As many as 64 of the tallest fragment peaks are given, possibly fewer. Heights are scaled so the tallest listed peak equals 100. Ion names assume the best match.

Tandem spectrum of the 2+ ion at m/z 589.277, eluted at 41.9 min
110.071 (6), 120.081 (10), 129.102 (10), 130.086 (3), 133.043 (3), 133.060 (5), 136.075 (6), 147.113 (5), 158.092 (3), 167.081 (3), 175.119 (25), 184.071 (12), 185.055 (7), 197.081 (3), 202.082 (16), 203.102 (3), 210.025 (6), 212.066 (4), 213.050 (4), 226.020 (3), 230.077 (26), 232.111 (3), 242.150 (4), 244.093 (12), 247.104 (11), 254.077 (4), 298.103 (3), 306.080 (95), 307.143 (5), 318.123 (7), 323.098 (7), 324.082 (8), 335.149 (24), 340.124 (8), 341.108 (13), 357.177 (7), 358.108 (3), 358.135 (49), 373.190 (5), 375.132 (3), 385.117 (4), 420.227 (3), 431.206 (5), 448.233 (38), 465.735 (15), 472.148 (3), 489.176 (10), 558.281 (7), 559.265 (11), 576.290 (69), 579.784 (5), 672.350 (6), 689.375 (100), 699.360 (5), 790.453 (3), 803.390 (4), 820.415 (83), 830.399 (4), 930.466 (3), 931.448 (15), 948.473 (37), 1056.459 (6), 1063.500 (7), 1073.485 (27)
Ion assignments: 689.375: y5, 820.415: y6, 576.290: y4, 358.135: b3, 448.233: y3, 948.473: y7, 230.077: b2, 175.119: y1, 335.149: y2, 202.082: a2, 931.448: y7-NH3, 341.108: b3-NH3, 244.093: DQ internal, 559.265: y4-NH3, 489.176: b4, 340.124: b3-H2O, 318.123: y2-NH3, 1063.500: y8, 558.281: y4-H2O, 672.350: y5-NH3, 431.206: y3-NH3, 373.190: QML internal, 242.150: LQ internal, 213.050: b2-NH3, 803.390: y6-NH3, 212.066: b2-H2O, 133.043: immonium C(cam), 375.132: DQM internal, 472.148: b4-NH3, 158.092: y1-NH3
Likeliest peptide: NDQMLQLC[+57.0215]R, 0.99
Monoisotopic mass: 1176.5380 Da; Explained intensity: 67%; Cleavages seen: 8 of 8; Neutral mass: 1176.539 Da

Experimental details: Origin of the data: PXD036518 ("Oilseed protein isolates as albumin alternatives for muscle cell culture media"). enzyme=trypsin. Spectra were acquired by HCD fragmentation; the instrument was Orbitrap Exploris 480.